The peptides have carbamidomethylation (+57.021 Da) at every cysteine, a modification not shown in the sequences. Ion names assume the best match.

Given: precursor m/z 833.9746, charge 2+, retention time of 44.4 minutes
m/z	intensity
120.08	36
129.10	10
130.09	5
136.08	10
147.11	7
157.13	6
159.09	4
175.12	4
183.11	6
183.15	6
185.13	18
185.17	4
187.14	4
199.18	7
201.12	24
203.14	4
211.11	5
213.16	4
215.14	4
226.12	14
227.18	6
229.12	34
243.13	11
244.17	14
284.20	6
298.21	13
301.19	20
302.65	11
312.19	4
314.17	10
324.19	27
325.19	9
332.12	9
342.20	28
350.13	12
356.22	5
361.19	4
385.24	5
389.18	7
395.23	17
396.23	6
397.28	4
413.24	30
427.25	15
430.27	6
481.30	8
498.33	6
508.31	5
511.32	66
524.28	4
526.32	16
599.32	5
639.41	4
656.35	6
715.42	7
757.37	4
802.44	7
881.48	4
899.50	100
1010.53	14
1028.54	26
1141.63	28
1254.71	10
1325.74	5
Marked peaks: y1 (147.11), y2 (244.17), y3 (301.19), y5 (511.32), y7 (715.42), y8 (802.44), y9 (899.50), y10 (1028.54), y11 (1141.63), y12 (1254.71), y13 (1325.74), b2 (229.12), b3 (342.20), b4 (413.24), b5 (526.32), b6 (639.41), y1-H2O (129.10), y1-NH3 (130.09), y10-H2O (1010.53), b2-H2O (211.11), b3-H2O (324.19), b4-H2O (395.23), b5-H2O (508.31), a2 (201.12), a4 (385.24), a5 (498.33), internal-LA-CO (157.13), internal-LA (185.13), internal-VL-CO (185.17), internal-LL-CO (199.18), internal-VL (213.16), internal-LE-CO (215.14), internal-LL (227.18), internal-LE (243.13), internal-VLA (284.20), internal-LAL (298.21), internal-LLE (356.22), internal-PSGF (389.18), internal-VLAL (397.28), internal-ALLE (427.25), internal-PSGFPI (599.32), immonium F (120.08)
Best candidate: EVLALLEPSGFPIGPK (confidence 0.99)
Modified residues: none; Formula: C79H127N17O22; Theoretical neutral mass: 1665.9342 Da; Mass error: +0.3 ppm; Share of listed intensity explained: 82%; Bond coverage: 12 of 15; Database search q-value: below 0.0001; Protein: Lipase maturation factor (EmuJ_000995800, A0A068YFY9); Location: 509-524; Observed mass: 1665.935 Da; Order taken from the database: E1-V2, G10-F11, P12-I13

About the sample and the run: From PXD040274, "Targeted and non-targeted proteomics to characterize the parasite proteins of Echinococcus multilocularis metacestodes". Origin (species): Echinococcus multilocularis. The proteins had been digested by trypsin. Fragmentation was done with HCD.